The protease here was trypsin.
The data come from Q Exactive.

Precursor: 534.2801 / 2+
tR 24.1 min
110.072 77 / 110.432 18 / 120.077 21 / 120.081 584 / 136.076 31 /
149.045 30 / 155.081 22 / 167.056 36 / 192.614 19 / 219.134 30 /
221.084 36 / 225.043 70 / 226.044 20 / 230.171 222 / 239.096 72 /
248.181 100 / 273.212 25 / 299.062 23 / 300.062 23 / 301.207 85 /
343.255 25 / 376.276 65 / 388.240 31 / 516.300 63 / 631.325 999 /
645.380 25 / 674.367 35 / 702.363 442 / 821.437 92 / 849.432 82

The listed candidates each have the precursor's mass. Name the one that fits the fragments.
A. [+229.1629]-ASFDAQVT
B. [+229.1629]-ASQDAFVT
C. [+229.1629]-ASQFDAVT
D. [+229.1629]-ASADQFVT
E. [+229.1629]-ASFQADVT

Answer B: [+229.1629]-ASQDAFVT.

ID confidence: confident
Annotation: 219.13 y2 +VT, 301.21 b1 +[+229.1629]-A, 388.24 b2 +S, 516.30 b3 +Q, 631.33 b4 +D, 702.36 b5 +A, 849.43 b6 +F, 273.21 a1, 674.37 a5, 821.44 a6, 120.08 Imm-F, 230.17 tag ion